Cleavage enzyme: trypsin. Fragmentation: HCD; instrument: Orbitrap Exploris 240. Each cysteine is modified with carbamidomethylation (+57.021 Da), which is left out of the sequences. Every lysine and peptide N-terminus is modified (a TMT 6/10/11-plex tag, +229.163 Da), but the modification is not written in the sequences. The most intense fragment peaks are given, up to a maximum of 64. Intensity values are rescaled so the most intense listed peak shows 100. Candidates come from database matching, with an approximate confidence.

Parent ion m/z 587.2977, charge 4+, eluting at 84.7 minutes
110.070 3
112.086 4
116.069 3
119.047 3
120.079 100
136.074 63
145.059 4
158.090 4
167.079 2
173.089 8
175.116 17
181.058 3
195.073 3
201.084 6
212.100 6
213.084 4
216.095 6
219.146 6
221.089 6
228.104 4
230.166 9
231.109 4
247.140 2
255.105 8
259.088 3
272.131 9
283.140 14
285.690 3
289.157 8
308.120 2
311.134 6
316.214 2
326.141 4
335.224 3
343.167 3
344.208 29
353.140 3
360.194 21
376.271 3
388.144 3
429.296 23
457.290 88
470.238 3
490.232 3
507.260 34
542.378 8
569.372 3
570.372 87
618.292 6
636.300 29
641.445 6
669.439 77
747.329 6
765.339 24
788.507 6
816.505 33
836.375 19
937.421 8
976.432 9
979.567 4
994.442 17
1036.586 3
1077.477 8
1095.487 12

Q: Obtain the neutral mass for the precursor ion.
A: Neutral mass: 2345.162 Da; formula: (m/z − 1.00728) × 4.

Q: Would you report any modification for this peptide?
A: Negative.

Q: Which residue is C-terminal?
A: That is arginine (R).

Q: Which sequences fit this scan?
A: NIIVFYGSQTGTAEEFANR
Confidence in the match: confident
Alternatives: none close

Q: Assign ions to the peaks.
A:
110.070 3 ?
112.086 4 imm(R-NH3)
116.069 3 ?
119.047 3 ?
120.079 100 imm(F)
136.074 63 imm(Y)
145.059 4 internal GS
158.090 4 y(1)-NH3
167.079 2 ?
173.089 8 internal TA
175.116 17 y(1)
181.058 3 ?
195.073 3 ?
201.084 6 internal AE
212.100 6 ?
213.084 4 ?
216.095 6 internal SQ
219.146 6 internal VF-CO
221.089 6 internal YG
228.104 4 ?
230.166 9 whole tag
231.109 4 ?
247.140 2 internal VF
255.105 8 ?
259.088 3 internal EE
272.131 9 y(2)-NH3
283.140 14 internal FY-CO
285.690 3 ?
289.157 8 y(2)
308.120 2 internal YGS
311.134 6 internal FY
316.214 2 a(1)
326.141 4 ?
335.224 3 ?
343.167 3 y(3)-NH3
344.208 29 b(1)
353.140 3 ?
360.194 21 y(3)
376.271 3 ?
388.144 3 ?
429.296 23 a(2)
457.290 88 b(2)
470.238 3 ?
490.232 3 y(4)-NH3
507.260 34 y(4)
542.378 8 a(3)
569.372 3 ?
570.372 87 b(3)
618.292 6 y(5)-H2O
636.300 29 y(5)
641.445 6 a(4)
669.439 77 b(4)
747.329 6 y(6)-H2O
765.339 24 y(6)
788.507 6 a(5)
816.505 33 b(5)
836.375 19 y(7)
937.421 8 y(8)
976.432 9 y(9)-H2O
979.567 4 b(6)
994.442 17 y(9)
1036.586 3 b(7)
1077.477 8 y(10)-H2O
1095.487 12 y(10)